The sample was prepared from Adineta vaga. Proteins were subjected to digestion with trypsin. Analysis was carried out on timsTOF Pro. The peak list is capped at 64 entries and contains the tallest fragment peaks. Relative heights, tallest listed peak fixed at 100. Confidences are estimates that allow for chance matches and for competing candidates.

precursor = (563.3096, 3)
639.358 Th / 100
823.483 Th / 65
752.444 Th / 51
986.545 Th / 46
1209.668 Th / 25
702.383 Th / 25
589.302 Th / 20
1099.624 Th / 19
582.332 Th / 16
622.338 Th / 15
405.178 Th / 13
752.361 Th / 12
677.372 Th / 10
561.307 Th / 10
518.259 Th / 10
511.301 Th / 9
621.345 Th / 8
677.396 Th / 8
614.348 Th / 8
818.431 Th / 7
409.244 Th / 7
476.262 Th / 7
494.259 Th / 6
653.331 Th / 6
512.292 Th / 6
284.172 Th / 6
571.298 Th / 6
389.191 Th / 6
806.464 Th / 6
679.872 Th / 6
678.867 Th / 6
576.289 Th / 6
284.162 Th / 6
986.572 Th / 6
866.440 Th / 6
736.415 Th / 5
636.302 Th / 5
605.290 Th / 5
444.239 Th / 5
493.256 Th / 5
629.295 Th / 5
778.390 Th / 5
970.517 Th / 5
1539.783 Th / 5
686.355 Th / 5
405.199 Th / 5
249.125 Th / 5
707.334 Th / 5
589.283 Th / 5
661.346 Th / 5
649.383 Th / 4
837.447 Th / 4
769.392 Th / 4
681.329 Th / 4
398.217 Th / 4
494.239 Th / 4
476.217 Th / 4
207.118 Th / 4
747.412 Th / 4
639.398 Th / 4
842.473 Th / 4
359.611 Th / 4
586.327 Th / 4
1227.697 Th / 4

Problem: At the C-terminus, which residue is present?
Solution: Lysine (K).

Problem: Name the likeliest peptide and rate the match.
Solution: LAFEQLYALGALNHK (almost certain)

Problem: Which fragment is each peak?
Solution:
ion	m/z
y2+	284.172
y3+	398.217
internal FEQ	405.178
internal AFEQ	476.217
y4+	511.301
internal FEQL	518.259
a5+	561.307
b5-H2O+	571.298
y5+	582.332
b5+	589.302
y11++	614.348
y6-NH3+	622.338
y6+	639.358
y12++	678.867
b6+	702.383
y7+	752.444
y8-NH3+	806.464
y8+	823.483
y9+	986.545
y10+	1099.624
y11+	1227.697

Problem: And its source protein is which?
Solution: RNA helicase (EDS130_LOCUS9086, A0A813YNU1, Adineta ricciae), residues 678 to 692 (shared; other genes: 5).

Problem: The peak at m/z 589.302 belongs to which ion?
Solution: m/z 589.302 represents b5+, namely the first 5 residues (LAFEQ), charge 1+.

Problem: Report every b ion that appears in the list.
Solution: b5 and b6.